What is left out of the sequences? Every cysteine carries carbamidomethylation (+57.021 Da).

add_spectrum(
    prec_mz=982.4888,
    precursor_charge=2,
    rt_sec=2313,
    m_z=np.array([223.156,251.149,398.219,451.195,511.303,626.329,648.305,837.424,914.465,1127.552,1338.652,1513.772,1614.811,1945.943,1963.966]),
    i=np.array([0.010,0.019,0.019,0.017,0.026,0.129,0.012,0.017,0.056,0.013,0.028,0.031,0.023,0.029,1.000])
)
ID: HIFLDPNPDPAVSWAER
ID confidence: 90%
PTMs: none | Molecular formula: C90H130N24O26 | Explained intensity: 89% | Bond coverage: 6 of 16
Assigned peaks:
223.156 a(2)
251.149 b(2)
398.219 b(3)
511.303 b(4)
626.329 b(5)
648.305 y(5)
837.424 b(7)
1127.552 y(10)
1338.652 y(12)
1963.966 parent

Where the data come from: The sample under study is from Caulobacter vibrioides NA1000. Experimental condition: strain: NA1000; material: whole cells. Proteolytic enzyme: trypsin. The mass spectrometer was timsTOF Pro.